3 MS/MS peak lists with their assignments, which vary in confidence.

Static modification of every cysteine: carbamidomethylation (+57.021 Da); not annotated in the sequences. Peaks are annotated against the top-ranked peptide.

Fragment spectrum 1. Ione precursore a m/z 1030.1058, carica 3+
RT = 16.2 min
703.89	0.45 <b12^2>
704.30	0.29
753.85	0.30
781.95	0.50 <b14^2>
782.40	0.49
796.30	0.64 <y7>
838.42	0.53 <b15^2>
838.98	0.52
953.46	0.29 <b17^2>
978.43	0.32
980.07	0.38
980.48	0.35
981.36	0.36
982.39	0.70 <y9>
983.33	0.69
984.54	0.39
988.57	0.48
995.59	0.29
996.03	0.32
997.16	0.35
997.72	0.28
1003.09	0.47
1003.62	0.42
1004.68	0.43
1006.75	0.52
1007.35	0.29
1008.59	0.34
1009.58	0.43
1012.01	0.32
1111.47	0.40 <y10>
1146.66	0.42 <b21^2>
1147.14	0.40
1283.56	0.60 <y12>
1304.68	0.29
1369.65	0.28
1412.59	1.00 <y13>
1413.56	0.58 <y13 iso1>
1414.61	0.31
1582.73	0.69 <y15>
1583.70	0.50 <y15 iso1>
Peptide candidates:
  EDLAALEKDYEEVGIETAEGEGEEEDM(+15.99)A at M+1 70%
  EDLAALEKDYEEVGIETAEGEGEEEGM(+15.99)E at M+1 20%

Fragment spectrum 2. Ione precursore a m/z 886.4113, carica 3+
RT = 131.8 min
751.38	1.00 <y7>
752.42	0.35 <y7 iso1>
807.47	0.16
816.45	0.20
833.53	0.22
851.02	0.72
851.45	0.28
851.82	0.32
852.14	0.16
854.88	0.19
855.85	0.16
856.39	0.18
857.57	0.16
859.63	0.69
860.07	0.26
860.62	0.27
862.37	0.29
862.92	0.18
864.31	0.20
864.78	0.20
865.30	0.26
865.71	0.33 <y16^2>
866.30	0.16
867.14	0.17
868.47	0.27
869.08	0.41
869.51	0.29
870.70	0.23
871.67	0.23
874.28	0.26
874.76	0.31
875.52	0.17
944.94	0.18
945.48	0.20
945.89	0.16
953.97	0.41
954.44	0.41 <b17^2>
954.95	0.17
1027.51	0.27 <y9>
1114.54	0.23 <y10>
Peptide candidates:
  AYHEQLSVAEITNSSFEPASM(+15.99)MAK 30%
  AYHEQLSVAEITNSSFEPASMM(+15.99)AK 25%

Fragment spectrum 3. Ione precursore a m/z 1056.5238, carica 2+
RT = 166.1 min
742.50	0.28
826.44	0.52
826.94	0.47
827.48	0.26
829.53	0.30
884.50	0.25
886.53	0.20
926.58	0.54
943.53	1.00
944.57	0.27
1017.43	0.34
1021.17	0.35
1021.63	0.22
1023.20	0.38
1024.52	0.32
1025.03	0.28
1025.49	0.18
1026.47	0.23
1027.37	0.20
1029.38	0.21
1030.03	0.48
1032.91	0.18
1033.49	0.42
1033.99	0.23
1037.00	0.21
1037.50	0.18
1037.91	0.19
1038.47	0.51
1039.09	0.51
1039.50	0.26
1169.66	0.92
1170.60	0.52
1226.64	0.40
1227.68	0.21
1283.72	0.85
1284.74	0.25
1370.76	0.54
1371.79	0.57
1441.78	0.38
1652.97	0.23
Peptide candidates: not identified

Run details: Recorded for this sample: organism: marine plankton community; material: particulate biomass on filter; setting: 600 m depth; station: 5. Enzymatic digestion was performed using trypsin. Instrument = Orbitrap Fusion. The fragment scans are low resolution (about ±0.5 m/z).